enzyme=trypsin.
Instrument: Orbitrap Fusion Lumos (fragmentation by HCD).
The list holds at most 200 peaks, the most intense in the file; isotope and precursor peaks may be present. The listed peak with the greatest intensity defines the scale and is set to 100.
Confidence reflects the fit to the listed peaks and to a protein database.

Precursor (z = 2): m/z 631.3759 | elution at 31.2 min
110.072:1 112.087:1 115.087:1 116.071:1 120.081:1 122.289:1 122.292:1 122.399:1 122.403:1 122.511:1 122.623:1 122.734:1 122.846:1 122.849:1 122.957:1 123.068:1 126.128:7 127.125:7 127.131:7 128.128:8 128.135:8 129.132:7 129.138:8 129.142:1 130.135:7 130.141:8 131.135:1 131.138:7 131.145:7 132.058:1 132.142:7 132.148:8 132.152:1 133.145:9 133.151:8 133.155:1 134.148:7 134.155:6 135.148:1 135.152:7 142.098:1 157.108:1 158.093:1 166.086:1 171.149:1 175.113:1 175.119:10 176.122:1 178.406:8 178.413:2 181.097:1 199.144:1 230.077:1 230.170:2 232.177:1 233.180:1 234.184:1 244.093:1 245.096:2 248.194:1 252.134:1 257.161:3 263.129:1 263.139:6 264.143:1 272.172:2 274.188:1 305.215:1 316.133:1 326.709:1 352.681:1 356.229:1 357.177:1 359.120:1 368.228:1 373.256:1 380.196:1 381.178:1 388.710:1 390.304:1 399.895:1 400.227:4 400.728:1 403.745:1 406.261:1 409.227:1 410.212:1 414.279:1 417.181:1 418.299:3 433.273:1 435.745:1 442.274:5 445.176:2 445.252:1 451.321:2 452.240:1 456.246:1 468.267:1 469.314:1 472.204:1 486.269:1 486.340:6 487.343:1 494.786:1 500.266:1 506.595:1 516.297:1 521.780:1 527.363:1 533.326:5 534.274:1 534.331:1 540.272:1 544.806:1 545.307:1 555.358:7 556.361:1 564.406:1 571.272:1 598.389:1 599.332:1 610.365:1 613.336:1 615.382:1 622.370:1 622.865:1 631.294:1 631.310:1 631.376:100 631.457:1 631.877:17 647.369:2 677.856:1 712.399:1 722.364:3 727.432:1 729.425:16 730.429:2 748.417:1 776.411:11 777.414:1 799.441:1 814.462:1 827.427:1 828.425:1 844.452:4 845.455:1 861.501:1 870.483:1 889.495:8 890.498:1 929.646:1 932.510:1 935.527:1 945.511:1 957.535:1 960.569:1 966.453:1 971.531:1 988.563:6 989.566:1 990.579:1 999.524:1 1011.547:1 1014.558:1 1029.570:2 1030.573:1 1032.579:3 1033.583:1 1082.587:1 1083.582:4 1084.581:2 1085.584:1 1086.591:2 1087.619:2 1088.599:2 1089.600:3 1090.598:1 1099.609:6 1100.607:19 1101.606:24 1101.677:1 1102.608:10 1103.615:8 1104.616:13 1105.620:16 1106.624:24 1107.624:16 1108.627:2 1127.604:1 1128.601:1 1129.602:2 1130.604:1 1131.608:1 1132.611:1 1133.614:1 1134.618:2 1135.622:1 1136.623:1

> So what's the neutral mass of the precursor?
1260.737 Da, the result of (m/z minus 1.00728) times 2.

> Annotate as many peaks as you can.
- y1 +R, 175.119
- y2 +V, 274.188
- y3 +V, 373.256
- y4 +L, 486.340
- y5 +E, 615.382
- y6 +N, 729.425
- y7 +D, 844.452
- b1 +(tmtpro)-I, 418.299
- b2 +D, 533.326
- b3 +N, 647.369
- b4 +E, 776.411
- b5 +L, 889.495
- b6 +V, 988.563
- y1-H2O, 157.108
- y1-NH3, 158.093
- y2-NH3, 257.161
- y3-NH3, 356.229
- y4-NH3, 469.314
- y6-NH3, 712.399
- y7-NH3, 827.427
- b6-NH3, 971.531
- a1, 390.304
- a4, 748.417
- a5, 861.501
- a6, 960.569
- precursor-H2O(2+), 622.370
- precursor(2+), 631.376
- int(NEL), 357.177
- int(DNE), 359.120
- int(NELV), 456.246
- int(DNEL), 472.204
- imm(R-NH3), 112.087
- cleaved tag, 305.215
- reporter ion, 126.128
- reporter ion, 127.125
- reporter ion, 127.131
- reporter ion, 128.128
- reporter ion, 128.135
- reporter ion, 129.132
- reporter ion, 129.138
- reporter ion, 129.142
- reporter ion, 130.135
- reporter ion, 130.141
- reporter ion, 131.135
- reporter ion, 131.138
- reporter ion, 131.145
- reporter ion, 132.142
- reporter ion, 132.148
- reporter ion, 132.152
- reporter ion, 133.145
- reporter ion, 133.151
- reporter ion, 133.155
- reporter ion, 134.148
- reporter ion, 134.155
- reporter ion, 135.148
- reporter ion, 135.152
- y1 iso1, 176.122
- y4 iso1, 487.343
- b2 iso1, 534.331
- precursor(2+) iso1, 631.877
- y6 iso1, 730.429
- b4 iso1, 777.414
- y7-NH3 iso1, 828.425
- y7 iso1, 845.455
- b5 iso1, 890.498
- b6 iso1, 989.566

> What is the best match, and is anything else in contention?
(tmtpro)-IDNELVVR
Assignment confidence: secure, 99%
Could also be: none close